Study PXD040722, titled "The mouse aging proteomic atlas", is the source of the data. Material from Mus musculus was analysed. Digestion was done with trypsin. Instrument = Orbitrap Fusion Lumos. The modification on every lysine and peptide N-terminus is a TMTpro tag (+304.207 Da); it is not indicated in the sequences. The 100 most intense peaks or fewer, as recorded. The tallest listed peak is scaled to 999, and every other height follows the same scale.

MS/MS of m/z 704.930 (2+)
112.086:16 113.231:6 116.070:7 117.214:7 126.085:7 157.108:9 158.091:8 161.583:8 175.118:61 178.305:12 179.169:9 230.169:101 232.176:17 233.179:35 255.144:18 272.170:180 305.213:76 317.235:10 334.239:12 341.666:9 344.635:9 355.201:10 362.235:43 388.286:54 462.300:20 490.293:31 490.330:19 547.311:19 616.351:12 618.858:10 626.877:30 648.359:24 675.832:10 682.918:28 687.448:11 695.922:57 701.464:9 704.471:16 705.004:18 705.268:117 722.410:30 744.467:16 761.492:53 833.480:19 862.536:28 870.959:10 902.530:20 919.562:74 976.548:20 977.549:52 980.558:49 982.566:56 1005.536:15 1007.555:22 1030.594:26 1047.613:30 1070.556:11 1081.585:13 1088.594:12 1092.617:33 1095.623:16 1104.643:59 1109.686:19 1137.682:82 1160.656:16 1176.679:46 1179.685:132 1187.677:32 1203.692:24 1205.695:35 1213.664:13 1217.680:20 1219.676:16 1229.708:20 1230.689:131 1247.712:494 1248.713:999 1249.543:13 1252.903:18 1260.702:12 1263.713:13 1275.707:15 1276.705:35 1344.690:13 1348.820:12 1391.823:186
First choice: GQGTGKPR
How sure: very strong, 99%
Modified residues: only the fixed ones | Molecular formula: C48[13C]14H107N15[15N]4O17 | Matched intensity: 22% | Cleavages seen: 6 of 7 | Source protein: NADPH:adrenodoxin oxidoreductase, mitochondrial (Fdxr, Q61578) | Taxon: Mus musculus | Measured neutral mass: 1407.845 Da
Fragment assignments:
175.12 y1
272.17 y2
761.49 y4
862.54 y5
919.56 y6
1047.61 y7
362.24 b1
490.29 b2
547.31 b3
648.36 b4
1137.68 b6
157.11 y1-H2O
158.09 y1-NH3
255.14 y2-NH3
687.45 y3-NH3
744.47 y4-NH3
902.53 y6-NH3
1030.59 y7-NH3
334.24 a1
462.30 a2
1109.69 a6
695.92 prec-H2O 2+
112.09 imm R-NH3
305.21 whole tag